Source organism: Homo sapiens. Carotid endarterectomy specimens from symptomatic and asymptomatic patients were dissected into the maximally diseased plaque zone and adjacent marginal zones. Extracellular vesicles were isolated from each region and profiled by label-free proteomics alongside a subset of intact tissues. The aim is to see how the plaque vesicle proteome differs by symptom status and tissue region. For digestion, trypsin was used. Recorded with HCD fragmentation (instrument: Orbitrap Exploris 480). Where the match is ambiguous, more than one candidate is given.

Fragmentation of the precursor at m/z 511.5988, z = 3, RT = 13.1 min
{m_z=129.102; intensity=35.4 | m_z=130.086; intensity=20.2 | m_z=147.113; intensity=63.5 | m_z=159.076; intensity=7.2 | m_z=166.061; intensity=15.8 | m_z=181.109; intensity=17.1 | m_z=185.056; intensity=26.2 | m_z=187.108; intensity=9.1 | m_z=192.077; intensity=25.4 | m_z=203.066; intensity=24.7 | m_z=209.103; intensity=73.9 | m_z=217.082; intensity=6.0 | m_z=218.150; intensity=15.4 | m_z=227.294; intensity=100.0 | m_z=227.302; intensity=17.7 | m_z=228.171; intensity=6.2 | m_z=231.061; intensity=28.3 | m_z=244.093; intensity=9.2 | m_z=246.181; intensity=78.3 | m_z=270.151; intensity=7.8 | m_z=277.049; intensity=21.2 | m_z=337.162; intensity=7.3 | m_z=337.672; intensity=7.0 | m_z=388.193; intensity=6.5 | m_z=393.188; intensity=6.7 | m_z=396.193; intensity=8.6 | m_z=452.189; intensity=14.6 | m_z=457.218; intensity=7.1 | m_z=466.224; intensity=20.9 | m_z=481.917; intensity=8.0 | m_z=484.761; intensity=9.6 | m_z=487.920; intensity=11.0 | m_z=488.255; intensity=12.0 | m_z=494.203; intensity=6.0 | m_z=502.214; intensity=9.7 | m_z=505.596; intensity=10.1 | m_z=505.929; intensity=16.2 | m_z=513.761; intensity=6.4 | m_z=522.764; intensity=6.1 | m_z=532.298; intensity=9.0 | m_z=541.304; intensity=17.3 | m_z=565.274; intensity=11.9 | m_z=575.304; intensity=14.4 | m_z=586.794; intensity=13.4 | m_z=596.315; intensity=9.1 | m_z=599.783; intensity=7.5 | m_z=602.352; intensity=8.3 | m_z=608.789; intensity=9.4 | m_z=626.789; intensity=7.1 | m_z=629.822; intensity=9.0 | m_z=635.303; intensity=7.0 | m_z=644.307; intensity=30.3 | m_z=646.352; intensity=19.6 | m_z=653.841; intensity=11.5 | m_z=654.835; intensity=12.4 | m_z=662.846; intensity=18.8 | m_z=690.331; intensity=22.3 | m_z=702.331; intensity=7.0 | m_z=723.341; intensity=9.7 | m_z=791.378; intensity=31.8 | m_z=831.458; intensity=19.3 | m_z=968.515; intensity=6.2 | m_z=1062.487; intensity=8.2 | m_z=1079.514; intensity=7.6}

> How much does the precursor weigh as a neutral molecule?
1531.775 Da, i.e. (m/z − 1.00728) × 3.

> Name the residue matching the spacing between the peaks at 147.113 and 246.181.
Gap of 99.068 observed, consistent with residue mass 99.068 for valine (V).

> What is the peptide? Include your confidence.
AHQDIHTQLQDVK
Confidence in the match: almost certain, 99%
Next best: -

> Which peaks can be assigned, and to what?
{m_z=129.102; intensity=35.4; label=y1-H2O | m_z=130.086; intensity=20.2; label=y1-NH3 | m_z=147.113; intensity=63.5; label=y1 | m_z=159.076; intensity=7.2; label=? | m_z=166.061; intensity=15.8; label=? | m_z=181.109; intensity=17.1; label=y3++ | m_z=185.056; intensity=26.2; label=? | m_z=187.108; intensity=9.1; label=? | m_z=192.077; intensity=25.4; label=? | m_z=203.066; intensity=24.7; label=? | m_z=209.103; intensity=73.9; label=b2 | m_z=217.082; intensity=6.0; label=? | m_z=218.150; intensity=15.4; label=? | m_z=227.294; intensity=100.0; label=? | m_z=227.302; intensity=17.7; label=? | m_z=228.171; intensity=6.2; label=y2-H2O | m_z=231.061; intensity=28.3; label=? | m_z=244.093; intensity=9.2; label=int. QD | m_z=246.181; intensity=78.3; label=y2 | m_z=270.151; intensity=7.8; label=? | m_z=277.049; intensity=21.2; label=? | m_z=337.162; intensity=7.3; label=b3 | m_z=337.672; intensity=7.0; label=? | m_z=388.193; intensity=6.5; label=? | m_z=393.188; intensity=6.7; label=b7-H2O++ | m_z=396.193; intensity=8.6; label=? | m_z=452.189; intensity=14.6; label=b4 | m_z=457.218; intensity=7.1; label=b8-H2O++ | m_z=466.224; intensity=20.9; label=b8++ | m_z=481.917; intensity=8.0; label=? | m_z=484.761; intensity=9.6; label=y8++ | m_z=487.920; intensity=11.0; label=y12+++ | m_z=488.255; intensity=12.0; label=y12+++ iso1 | m_z=494.203; intensity=6.0; label=? | m_z=502.214; intensity=9.7; label=? | m_z=505.596; intensity=10.1; label=precursor-H2O+++ | m_z=505.929; intensity=16.2; label=precursor-H2O+++ iso1 | m_z=513.761; intensity=6.4; label=b9-H2O++ | m_z=522.764; intensity=6.1; label=b9++ | m_z=532.298; intensity=9.0; label=y9-H2O++ | m_z=541.304; intensity=17.3; label=y9++ | m_z=565.274; intensity=11.9; label=b5 | m_z=575.304; intensity=14.4; label=? | m_z=586.794; intensity=13.4; label=b10++ | m_z=596.315; intensity=9.1; label=? | m_z=599.783; intensity=7.5; label=? | m_z=602.352; intensity=8.3; label=y5 | m_z=608.789; intensity=9.4; label=? | m_z=626.789; intensity=7.1; label=? | m_z=629.822; intensity=9.0; label=? | m_z=635.303; intensity=7.0; label=b11-H2O++ | m_z=644.307; intensity=30.3; label=b11++ | m_z=646.352; intensity=19.6; label=? | m_z=653.841; intensity=11.5; label=y11-H2O++ | m_z=654.835; intensity=12.4; label=? | m_z=662.846; intensity=18.8; label=y11++ | m_z=690.331; intensity=22.3; label=? | m_z=702.331; intensity=7.0; label=b6 | m_z=723.341; intensity=9.7; label=? | m_z=791.378; intensity=31.8; label=? | m_z=831.458; intensity=19.3; label=y7 | m_z=968.515; intensity=6.2; label=y8 | m_z=1062.487; intensity=8.2; label=? | m_z=1079.514; intensity=7.6; label=?}